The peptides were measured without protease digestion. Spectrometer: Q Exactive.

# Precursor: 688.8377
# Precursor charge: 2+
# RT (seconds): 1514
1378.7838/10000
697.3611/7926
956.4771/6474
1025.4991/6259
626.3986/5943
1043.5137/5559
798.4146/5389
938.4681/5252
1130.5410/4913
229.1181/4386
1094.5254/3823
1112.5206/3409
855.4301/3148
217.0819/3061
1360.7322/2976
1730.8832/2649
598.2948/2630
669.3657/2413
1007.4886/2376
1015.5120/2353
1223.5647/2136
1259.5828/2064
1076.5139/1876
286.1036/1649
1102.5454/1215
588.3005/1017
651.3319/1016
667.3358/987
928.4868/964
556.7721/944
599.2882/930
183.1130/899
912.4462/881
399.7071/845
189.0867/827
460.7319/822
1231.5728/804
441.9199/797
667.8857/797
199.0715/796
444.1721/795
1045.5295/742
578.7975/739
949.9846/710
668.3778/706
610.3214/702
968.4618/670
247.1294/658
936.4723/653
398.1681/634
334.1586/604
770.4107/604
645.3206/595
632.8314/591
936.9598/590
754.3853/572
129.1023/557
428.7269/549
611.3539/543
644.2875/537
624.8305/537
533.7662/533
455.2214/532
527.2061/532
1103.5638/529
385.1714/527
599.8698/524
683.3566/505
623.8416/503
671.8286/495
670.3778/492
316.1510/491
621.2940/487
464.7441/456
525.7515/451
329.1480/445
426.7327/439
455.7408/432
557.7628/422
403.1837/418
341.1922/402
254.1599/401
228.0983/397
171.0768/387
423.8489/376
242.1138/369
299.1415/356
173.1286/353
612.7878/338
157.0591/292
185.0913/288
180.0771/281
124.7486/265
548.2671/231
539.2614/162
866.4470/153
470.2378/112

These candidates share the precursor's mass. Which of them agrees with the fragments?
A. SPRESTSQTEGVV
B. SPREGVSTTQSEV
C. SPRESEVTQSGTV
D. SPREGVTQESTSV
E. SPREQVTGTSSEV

E, SPREQVTGTSSEV.

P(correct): 0.99
Peak identities: internal TS-H2O 171.0768, b2 185.0913, internal TS 189.0867, internal SE-H2O 199.0715, internal SE 217.0819, y2-H2O 229.1181, y2 247.1294, internal PR 254.1599, y3-H2O 316.1510, y3 334.1586, b3 341.1922, b7²⁺ 399.7071, y4-H2O 403.1837, b4 470.2378, b11-H2O²⁺ 556.7721, b5 598.2948, b12-H2O²⁺ 621.2940, y12²⁺ 645.3206, a6 669.3657, b6 697.3611, a7 770.4107, b7 798.4146, b8 855.4301, a9 928.4868, b9-H2O 938.4681, b9 956.4771, a10 1015.5120, b10-H2O 1025.4991, b10 1043.5137, a11 1102.5454, b11-H2O 1112.5206, b11 1130.5410, b12 1259.5828